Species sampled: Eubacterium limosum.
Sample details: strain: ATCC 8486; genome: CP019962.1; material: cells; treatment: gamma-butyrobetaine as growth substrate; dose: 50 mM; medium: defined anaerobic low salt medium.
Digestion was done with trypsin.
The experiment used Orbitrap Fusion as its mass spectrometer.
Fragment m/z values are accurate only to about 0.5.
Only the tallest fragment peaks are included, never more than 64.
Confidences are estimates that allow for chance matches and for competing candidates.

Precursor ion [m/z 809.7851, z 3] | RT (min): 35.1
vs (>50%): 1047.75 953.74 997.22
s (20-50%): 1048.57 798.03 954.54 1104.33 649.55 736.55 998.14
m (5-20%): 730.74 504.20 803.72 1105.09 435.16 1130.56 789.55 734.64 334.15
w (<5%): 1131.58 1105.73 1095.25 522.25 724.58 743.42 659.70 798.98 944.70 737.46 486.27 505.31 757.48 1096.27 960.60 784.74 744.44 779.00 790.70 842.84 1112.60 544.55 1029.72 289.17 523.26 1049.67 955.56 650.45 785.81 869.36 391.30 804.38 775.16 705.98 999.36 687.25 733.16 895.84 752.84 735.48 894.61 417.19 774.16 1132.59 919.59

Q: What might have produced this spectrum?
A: GYLTSPEVLGIPLKTDPLVTEGK - 0.99

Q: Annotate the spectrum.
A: 334.15 b3; 435.16 b4; 504.20 b5-H2O; 505.31 b5-H2O isotope; 522.25 b5; 649.55 y12++; 730.74 y21-H2O+++ or y21-NH3+++; 736.55 y21+++; 743.42 y7; 803.72 p-H2O+++; 842.84 b16++; 953.74 y18++; 960.60 b9; 997.22 y19++; 1047.75 y20++; 1104.33 y21++; 1130.56 b11; 1131.58 b11 isotope

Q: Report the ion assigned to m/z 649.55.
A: The peak at m/z 649.55 is assigned to y12++, which represents the last 12 residues (PLKTDPLVTEGK), charge 2+.

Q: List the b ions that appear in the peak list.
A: b3, b4, b5, b9, b11 and b16.

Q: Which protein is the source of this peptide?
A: Aldehyde ferredoxin oxidoreductase (B2M23_16025, A0AAC9W3R8), residues 452 to 474; the same sequence is also encoded elsewhere (other genes: 1).